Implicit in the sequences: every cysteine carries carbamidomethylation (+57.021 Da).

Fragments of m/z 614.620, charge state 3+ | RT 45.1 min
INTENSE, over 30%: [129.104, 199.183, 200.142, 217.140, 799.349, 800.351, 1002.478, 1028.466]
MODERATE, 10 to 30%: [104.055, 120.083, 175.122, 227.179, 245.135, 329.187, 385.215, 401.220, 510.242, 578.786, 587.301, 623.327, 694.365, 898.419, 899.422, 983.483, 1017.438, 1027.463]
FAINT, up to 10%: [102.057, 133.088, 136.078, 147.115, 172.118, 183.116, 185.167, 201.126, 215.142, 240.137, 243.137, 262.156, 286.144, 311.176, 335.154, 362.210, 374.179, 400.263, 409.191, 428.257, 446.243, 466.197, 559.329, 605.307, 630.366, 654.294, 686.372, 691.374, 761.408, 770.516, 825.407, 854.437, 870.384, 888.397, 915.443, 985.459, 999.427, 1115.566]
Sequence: SAGHSVDFSEMALTM(ox)SR
Match confidence: near certain, 99%
Modifications: oxidation on M15 | Elemental formula: C75H120N22O28S2 | Calculated monoisotopic mass: 1840.8084 Da | Bonds covered: 9 of 16
Assignments: {"102.06": "imm(E)", "104.06": "imm(M)", "120.08": "imm(F)", "175.12": "y1", "262.16": "y2", "335.15": "b4-H2O", "409.19": "y3", "446.24": "y4-CH4SO", "510.24": "y4", "559.33": "y5-CH4SO", "623.33": "y5", "630.37": "y6-CH4SO", "654.29": "b7", "694.37": "y6", "825.41": "y7", "870.38": "b9-H2O", "888.40": "b9", "999.43": "b10-H2O", "1017.44": "b10"}
Probably co-isolated: AKEVWFMCR, charge 2, m/z 613.80; its peaks: b2 200.14, b3 329.19, b4 428.26, y3 466.20, b6 761.41, y5 799.35, y6 898.42, y7 1027.46

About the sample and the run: The sample: material: bacterial cells; medium: meat simulation medium; time: exponential growth phase. For digestion, trypsin was used. MS2 spectra: HCD, acquired on Q Exactive HF-X.